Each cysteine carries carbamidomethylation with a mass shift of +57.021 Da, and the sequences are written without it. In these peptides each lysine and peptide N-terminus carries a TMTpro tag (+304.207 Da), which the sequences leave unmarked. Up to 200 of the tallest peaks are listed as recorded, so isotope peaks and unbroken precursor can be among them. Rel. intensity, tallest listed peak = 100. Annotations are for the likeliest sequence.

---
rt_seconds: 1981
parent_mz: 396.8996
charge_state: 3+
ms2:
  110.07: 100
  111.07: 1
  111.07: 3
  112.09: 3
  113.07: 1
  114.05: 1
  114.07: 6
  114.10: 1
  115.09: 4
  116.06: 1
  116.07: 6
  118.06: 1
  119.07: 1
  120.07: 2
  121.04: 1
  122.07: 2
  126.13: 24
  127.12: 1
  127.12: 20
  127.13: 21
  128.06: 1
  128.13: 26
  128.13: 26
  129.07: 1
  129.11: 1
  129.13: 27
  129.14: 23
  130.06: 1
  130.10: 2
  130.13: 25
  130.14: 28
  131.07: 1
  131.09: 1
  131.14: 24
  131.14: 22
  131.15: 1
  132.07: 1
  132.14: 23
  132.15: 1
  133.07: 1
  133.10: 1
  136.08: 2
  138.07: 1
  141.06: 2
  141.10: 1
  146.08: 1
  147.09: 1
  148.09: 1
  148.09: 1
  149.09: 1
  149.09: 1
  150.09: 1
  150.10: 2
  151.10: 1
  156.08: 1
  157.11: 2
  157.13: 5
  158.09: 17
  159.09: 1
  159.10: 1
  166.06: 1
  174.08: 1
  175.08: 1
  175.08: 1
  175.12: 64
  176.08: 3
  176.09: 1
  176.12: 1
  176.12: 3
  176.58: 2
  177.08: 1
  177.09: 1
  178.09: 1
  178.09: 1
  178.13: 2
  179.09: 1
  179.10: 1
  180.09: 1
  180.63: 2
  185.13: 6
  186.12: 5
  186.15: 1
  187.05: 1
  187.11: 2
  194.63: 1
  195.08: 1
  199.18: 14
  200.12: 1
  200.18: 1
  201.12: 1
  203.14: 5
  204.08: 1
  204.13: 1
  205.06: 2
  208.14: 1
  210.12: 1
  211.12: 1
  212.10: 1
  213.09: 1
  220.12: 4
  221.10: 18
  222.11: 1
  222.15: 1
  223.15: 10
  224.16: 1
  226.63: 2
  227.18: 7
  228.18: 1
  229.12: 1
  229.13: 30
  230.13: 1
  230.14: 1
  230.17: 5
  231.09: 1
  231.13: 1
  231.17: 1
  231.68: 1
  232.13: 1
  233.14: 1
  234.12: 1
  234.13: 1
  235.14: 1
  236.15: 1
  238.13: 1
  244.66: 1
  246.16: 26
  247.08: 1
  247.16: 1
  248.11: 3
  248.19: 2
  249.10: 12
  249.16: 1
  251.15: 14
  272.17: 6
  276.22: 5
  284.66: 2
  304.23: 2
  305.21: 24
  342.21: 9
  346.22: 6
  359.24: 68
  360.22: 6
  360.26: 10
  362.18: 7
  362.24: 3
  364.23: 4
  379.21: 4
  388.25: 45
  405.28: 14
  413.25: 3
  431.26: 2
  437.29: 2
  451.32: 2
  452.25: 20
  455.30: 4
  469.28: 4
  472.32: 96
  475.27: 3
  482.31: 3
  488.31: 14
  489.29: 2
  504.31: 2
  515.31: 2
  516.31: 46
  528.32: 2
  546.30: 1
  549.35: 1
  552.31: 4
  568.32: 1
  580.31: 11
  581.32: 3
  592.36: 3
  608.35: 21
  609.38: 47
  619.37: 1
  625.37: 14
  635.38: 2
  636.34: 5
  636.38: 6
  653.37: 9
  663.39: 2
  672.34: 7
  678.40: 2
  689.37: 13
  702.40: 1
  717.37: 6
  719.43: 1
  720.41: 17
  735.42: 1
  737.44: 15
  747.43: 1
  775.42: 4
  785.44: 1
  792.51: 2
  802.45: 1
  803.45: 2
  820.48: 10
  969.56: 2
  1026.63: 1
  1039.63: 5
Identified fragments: 110.07 [Imm-H]; 472.32 [y4]; 359.24 [y3]; 175.12 [y1]; 609.38 [y5]; 516.31 [b2-CH4SO]; 229.13 [y2-NH3]; 130.14 [reporter ion]; 129.13 [reporter ion]; 128.13 [reporter ion]; 128.13 [reporter ion]; 246.16 [y2]; 130.13 [reporter ion]; 305.21 [tag ion]; 126.13 [reporter ion]; 131.14 [reporter ion]; 129.14 [reporter ion]; 132.14 [reporter ion]; 131.14 [reporter ion]; 127.13 [reporter ion]; 452.25 [b1]; 127.12 [reporter ion]; 158.09 [y1-NH3]; 720.41 [y6-NH3]; 737.44 [y6]; 199.18 [internal LI-CO]; 251.15 [internal HL]; 689.37 [a3]; 580.31 [b2]; 223.15 [internal HL-CO]; 653.37 [b3-CH4SO]; 342.21 [y3-NH3]; 227.18 [internal LI]; 717.37 [b3]; 185.13 [internal IA]; 157.13 [internal IA-CO]; 379.21 [internal QHL]; 552.31 [a2]; 455.30 [y4-NH3]; 364.23 [internal HLI]; 112.09 [Imm-R-NH3]; 592.36 [y5-NH3]; 111.07 [Imm-H iso1]; 157.11 [y1-H2O]; 247.16 [y2 iso1]; 200.18 [internal LI-CO iso1]; 159.10 [y1-NH3 iso1]; 131.15 [reporter ion]; 132.15 [reporter ion]; 127.12 [reporter ion]; 228.18 [internal LI iso1]; 224.16 [internal HL-CO iso1]; 129.11 [Imm-R]
Ranked matches:
1) M[Oxidation]QHLIAR: 99%
Modified residues: oxidation on M1
Molecular formula: C45[13C]7H90N14[15N]2O13S
Theoretical neutral mass: 1187.6770 Da
Share of listed intensity explained: 71%
Protein: Pyruvate kinase PKM (Pkm, P52480)
Position in protein: 377-383
Taxon: Mus musculus
Order not shown by the fragments: none

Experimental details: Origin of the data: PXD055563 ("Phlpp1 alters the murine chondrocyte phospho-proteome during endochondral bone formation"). Source species: Mus musculus. Experimental condition: material: chondrocytes; extract: total protein (unenriched); fraction: 02. Protein cleavage by trypsin. The data come from Orbitrap Fusion Lumos.